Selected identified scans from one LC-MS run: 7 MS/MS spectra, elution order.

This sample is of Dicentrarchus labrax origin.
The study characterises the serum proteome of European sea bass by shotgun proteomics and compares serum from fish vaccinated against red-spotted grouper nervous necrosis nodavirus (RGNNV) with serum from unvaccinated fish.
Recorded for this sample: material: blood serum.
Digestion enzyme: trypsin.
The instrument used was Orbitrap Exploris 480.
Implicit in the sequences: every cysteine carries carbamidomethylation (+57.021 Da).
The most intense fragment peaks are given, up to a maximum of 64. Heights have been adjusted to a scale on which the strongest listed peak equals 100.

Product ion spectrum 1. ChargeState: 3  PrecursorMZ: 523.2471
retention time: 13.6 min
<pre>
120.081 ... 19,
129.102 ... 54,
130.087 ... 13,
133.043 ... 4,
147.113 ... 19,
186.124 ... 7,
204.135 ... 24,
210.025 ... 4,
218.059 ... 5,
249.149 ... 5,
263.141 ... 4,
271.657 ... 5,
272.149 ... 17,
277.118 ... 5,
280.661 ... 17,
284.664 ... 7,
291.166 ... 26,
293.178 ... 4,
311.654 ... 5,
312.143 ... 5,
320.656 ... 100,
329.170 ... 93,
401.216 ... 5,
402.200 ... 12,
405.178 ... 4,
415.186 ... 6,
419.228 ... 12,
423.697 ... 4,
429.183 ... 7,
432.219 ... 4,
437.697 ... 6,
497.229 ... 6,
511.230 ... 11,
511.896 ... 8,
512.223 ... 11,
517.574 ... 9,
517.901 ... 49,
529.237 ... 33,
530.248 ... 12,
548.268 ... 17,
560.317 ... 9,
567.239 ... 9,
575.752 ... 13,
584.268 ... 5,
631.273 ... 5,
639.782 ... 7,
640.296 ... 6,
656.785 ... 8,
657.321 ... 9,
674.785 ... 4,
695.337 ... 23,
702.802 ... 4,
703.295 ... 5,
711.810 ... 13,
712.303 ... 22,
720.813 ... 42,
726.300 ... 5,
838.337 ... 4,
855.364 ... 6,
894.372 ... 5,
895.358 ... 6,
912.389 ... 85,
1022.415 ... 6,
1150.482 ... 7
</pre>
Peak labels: [(912.389, "y8"), (129.102, "y1-H2O"), (291.166, "y3"), (204.135, "y2"), (695.337, "y6"), (120.081, "b2-H2O 2+"), (147.113, "y1"), (548.268, "y5"), (130.087, "y1-NH3"), (711.810, "y12-NH3 2+"), (419.228, "y4"), (402.200, "y4-NH3"), (517.574, "prec-NH3 3+"), (186.124, "y2-H2O"), (855.364, "y7"), (895.358, "y8-NH3"), (894.372, "y8-H2O"), (401.216, "y4-H2O"), (271.657, "b4 2+"), (133.043, "immonium C(cam)"), (702.802, "b12-NH3 2+"), (263.141, "b4-NH3 2+"), (838.337, "y7-NH3"), (405.178, "int(FEQ)")]
Hits:
- KQRENGCFEQSGK | 99%
Modified residues: only the fixed ones
Calculated mass: 1566.7209 Da
Precursor mass error: -0.9 ppm
Order not shown by the fragments: K1-E4

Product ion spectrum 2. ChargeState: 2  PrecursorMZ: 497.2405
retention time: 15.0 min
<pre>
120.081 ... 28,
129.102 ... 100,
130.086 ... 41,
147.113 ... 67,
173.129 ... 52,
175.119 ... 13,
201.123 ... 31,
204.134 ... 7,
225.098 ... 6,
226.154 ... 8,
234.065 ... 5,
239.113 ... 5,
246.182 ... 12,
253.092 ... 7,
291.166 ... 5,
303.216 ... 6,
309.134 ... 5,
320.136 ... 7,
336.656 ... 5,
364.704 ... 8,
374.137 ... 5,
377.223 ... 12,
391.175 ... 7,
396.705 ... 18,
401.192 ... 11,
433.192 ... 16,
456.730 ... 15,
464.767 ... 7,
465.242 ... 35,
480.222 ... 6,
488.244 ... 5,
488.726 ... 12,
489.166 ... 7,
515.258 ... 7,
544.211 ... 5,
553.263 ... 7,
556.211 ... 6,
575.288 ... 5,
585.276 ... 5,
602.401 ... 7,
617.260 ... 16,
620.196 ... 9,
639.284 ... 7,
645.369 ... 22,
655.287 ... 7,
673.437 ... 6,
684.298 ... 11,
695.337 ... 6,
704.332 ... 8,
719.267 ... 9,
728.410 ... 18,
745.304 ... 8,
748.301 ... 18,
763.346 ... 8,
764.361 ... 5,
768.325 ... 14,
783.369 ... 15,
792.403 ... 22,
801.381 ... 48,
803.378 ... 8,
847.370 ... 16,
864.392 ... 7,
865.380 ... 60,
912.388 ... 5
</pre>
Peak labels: [(129.102, "y1-H2O"), (147.113, "y1"), (865.380, "y7"), (801.381, "y7-CH4SO"), (130.086, "y1-NH3"), (465.242, "prec-CH4SO 2+"), (748.301, "b6"), (617.260, "b5"), (433.192, "y7 2+"), (847.370, "b7"), (783.369, "b7-CH4SO"), (768.325, "y6"), (488.726, "prec-NH3 2+"), (377.223, "y3"), (246.182, "y2"), (684.298, "b6-CH4SO"), (401.192, "y7-CH4SO 2+"), (226.154, "b2"), (704.332, "y6-CH4SO"), (639.284, "y5"), (489.166, "int(PEM[Oxidation]D)"), (553.263, "b5-CH4SO"), (309.134, "b5 2+"), (575.288, "y5-CH4SO"), (374.137, "int(PEM[Oxidation])")]
Hits:
- KPEM[Oxidation]DMVK | 99%
Modified residues: oxidation on M4
Calculated mass: 992.4671 Da
Precursor mass error: -0.6 ppm
Source protein: PLA2c domain-containing protein (LOC127356989, A0A8C4P078)
Order not shown by the fragments: M4-D5

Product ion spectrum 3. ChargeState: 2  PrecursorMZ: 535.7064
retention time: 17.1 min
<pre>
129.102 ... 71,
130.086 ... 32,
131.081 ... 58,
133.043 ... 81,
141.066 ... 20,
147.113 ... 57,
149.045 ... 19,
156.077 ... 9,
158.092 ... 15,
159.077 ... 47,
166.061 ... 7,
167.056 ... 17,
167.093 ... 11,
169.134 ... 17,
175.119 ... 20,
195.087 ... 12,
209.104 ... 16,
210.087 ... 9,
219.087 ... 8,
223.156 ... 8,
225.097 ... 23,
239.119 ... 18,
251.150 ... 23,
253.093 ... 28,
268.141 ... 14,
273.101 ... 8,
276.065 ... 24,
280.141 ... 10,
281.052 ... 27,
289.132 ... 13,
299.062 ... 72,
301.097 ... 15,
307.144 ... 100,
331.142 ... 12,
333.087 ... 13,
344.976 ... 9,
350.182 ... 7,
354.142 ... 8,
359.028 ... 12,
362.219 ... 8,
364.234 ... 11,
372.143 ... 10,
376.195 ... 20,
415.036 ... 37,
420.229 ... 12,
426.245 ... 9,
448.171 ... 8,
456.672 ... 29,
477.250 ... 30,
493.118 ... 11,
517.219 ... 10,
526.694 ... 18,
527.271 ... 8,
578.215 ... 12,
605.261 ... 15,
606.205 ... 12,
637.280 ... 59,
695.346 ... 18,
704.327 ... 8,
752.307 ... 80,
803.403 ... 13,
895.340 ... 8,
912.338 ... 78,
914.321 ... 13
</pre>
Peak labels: [(307.144, "y2"), (133.043, "immonium C(cam)"), (752.307, "y6"), (912.338, "y7"), (129.102, "y1-H2O"), (637.280, "y5"), (131.081, "a2"), (147.113, "y1"), (159.077, "b2"), (130.086, "y1-NH3"), (477.250, "y4"), (456.672, "y7 2+"), (276.065, "int(CD)"), (141.066, "b2-H2O"), (301.097, "b3-H2O"), (333.087, "int(DCG)"), (289.132, "y2-H2O"), (420.229, "y3"), (331.142, "int(CGI)"), (493.118, "int(CDCG)")]
Hits:
- GTCDCGICK | 99%
Modified residues: only the fixed ones
Calculated mass: 1069.3991 Da
Precursor mass error: -0.8 ppm
Source protein: Integrin beta (LOC127368572, A0A8P4KS23)
Order not shown by the fragments: G1-T2

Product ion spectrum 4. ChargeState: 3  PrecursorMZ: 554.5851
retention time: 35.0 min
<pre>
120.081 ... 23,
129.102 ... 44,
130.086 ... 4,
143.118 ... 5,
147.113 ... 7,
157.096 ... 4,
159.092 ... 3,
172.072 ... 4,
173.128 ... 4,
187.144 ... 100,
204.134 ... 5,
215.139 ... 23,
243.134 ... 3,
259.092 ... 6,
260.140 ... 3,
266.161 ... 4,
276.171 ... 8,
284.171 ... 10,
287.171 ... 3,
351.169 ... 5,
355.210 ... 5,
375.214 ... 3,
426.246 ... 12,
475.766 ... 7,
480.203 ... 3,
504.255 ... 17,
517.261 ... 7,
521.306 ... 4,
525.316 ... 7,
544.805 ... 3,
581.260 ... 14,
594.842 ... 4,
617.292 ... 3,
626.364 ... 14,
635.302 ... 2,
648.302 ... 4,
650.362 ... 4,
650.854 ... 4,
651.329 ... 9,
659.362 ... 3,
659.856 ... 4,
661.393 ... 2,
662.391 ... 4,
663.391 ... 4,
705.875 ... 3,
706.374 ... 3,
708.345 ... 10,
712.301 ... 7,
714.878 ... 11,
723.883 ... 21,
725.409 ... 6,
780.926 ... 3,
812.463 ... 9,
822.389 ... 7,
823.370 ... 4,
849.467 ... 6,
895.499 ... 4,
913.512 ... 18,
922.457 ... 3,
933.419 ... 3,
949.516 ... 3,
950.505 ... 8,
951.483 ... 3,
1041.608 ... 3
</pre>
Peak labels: [(129.102, "y1-H2O"), (120.081, "immonium F"), (504.255, "b4"), (581.260, "y5"), (708.345, "b6"), (651.329, "b5"), (822.389, "b7"), (517.261, "y5-CH4SO"), (147.113, "y1"), (712.301, "y6"), (204.134, "y2"), (351.169, "y3"), (130.086, "y1-NH3"), (648.302, "y6-CH4SO"), (933.419, "b8-NH3"), (375.214, "b3"), (287.171, "y3-CH4SO")]
Hits:
- RFAEFGNQMTEM[Oxidation]GK | 99%
Modified residues: oxidation on M12
Calculated mass: 1660.7338 Da
Precursor mass error: -0.2 ppm
Source protein: Apolipoprotein C-I (apoc1, A0A8P4K6A5)
Order not shown by the fragments: R1-A3, T10-E11
Probably mixed in: TLEEFKTSVTVAAHK (3+), giving b2 215.139, y2 284.171, y3 355.210, y4 426.246, y5 525.316, y6 626.364, y8 812.463, y9 913.512, y10 1041.608

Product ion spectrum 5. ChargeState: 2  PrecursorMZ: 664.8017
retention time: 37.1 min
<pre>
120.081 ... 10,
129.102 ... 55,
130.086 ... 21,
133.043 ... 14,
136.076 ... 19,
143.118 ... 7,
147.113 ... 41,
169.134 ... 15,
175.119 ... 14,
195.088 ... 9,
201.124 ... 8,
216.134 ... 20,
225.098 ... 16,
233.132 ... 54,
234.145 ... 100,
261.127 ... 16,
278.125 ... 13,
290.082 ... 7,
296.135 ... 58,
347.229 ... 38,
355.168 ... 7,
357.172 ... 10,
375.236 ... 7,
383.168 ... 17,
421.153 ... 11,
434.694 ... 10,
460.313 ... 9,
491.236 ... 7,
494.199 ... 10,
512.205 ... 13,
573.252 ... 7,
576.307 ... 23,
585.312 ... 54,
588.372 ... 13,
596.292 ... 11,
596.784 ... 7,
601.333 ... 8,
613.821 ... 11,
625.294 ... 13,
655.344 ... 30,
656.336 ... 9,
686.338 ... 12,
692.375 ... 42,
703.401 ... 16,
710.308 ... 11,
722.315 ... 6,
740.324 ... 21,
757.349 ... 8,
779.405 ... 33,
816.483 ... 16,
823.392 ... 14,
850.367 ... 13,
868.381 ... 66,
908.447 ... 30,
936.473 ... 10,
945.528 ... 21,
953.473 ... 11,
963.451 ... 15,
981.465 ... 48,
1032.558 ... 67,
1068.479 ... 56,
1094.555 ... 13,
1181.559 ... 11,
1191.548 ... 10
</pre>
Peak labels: [(1068.479, "y9"), (233.132, "a2"), (692.375, "y6"), (779.405, "y7"), (908.447, "y8"), (136.076, "immonium Y"), (261.127, "b2"), (133.043, "immonium C(cam)"), (175.119, "y1"), (421.153, "b3"), (1181.559, "y10"), (375.236, "y3")]
Hits:
- M[Oxidation]LCESPGYLSR | 99%
Modified residues: oxidation on M1
Calculated mass: 1327.5901 Da
Precursor mass error: -0.9 ppm
Source protein: LRRCT domain-containing protein (A0A8P4KES8)
Order not shown by the fragments: P6-Y8, L9-S10

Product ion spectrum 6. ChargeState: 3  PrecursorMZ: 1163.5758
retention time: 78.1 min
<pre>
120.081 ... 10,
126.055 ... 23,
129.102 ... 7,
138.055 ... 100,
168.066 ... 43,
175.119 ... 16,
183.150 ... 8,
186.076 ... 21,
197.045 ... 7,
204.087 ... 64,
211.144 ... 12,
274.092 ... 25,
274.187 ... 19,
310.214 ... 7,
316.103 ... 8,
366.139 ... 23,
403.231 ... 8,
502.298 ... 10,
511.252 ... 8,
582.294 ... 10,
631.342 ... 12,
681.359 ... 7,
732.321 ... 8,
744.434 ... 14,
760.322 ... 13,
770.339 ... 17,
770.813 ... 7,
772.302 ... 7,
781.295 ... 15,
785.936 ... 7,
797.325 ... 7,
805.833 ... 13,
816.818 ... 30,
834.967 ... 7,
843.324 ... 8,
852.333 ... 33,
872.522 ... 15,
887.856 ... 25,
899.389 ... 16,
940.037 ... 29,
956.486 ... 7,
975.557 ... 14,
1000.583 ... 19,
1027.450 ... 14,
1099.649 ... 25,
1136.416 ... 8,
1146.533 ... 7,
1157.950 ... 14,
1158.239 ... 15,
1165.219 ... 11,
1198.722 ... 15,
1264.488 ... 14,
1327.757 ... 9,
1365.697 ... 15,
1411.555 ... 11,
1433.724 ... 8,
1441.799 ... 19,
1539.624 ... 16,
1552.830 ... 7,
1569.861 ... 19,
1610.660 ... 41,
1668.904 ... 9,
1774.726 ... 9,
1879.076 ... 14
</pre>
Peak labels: [(1610.660, "b14"), (940.037, "y16 2+"), (1099.649, "y9"), (1441.799, "y12"), (1000.583, "y8"), (1569.861, "y13"), (274.187, "y2"), (1539.624, "b13"), (175.119, "y1"), (1198.722, "y10"), (872.522, "y7"), (975.557, "y17 2+"), (744.434, "y6"), (1264.488, "b11"), (1879.076, "y16"), (760.322, "b7"), (805.833, "b14 2+"), (631.342, "y5"), (1411.555, "b12"), (120.081, "immonium F"), (502.298, "y4"), (1327.757, "y11"), (1433.724, "y24 2+"), (403.231, "y3"), (1136.416, "b10"), (1552.830, "y13-NH3"), (310.214, "int(PLV)"), (681.359, "int(PLVQNE)"), (834.967, "y14 2+"), (797.325, "b14-NH3 2+")]
Hits:
- TSSEAFHSCEQFQAPLVQNEVVQKLEVEVR | 99%
Modified residues: only the fixed ones
Calculated mass: 3487.7042 Da
Precursor mass error: +0.4 ppm
Source protein: Alpha-2-macroglobulin (LOC127362165, A0A8P4G730)
Order not shown by the fragments: T1-F6, S8-E10, P15-L16

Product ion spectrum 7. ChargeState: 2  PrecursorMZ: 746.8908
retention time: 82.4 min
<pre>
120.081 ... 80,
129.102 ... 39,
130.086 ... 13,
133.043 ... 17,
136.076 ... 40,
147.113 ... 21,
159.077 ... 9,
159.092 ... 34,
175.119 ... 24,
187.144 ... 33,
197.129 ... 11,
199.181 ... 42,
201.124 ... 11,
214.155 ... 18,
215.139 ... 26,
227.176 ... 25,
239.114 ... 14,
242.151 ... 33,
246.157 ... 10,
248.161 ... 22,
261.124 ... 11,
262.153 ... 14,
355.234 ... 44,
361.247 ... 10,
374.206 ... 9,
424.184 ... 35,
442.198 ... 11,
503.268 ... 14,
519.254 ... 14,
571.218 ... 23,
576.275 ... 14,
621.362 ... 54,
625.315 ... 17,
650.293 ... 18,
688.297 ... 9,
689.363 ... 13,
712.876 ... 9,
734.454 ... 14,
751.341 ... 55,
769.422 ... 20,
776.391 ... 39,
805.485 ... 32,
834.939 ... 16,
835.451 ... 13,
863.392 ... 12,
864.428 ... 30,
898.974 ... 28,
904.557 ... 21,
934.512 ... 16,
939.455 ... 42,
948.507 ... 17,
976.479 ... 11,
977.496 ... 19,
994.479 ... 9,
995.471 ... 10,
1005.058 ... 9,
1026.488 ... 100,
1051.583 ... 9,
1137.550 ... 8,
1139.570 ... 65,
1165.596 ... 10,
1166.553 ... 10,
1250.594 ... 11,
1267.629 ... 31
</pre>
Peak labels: [(621.362, "y5"), (136.076, "immonium Y"), (129.102, "y1-H2O"), (424.184, "b5-H2O"), (805.485, "y7"), (571.218, "b6-H2O"), (248.161, "y2"), (147.113, "y1"), (904.557, "y8"), (734.454, "y6"), (130.086, "y1-NH3"), (442.198, "b5"), (361.247, "y3"), (374.206, "int(LPY)"), (688.297, "b7"), (1051.583, "y9")]
Hits:
- [Gln->pyro-Glu]-QASATM[Oxidation]VALPYITK | 99%
Modified residues: cyclisation to pyroglutamate on the N-terminus and oxidation on M6
Calculated mass: 1491.7643 Da
Precursor mass error: +1.8 ppm
Source protein: Complement C3 (LOC127354389, A0A8C4HN87)
Order not shown by the fragments: Q1-T5, P10-Y11
Probably mixed in: ILQLSYSLNSEAR (2+), giving y1 175.119, b2 227.176, y2 246.157, b3 355.234, y5 576.275, y6 689.363, y7 776.391, y8 939.455, y9 1026.488, y10 1139.570, y11 1267.629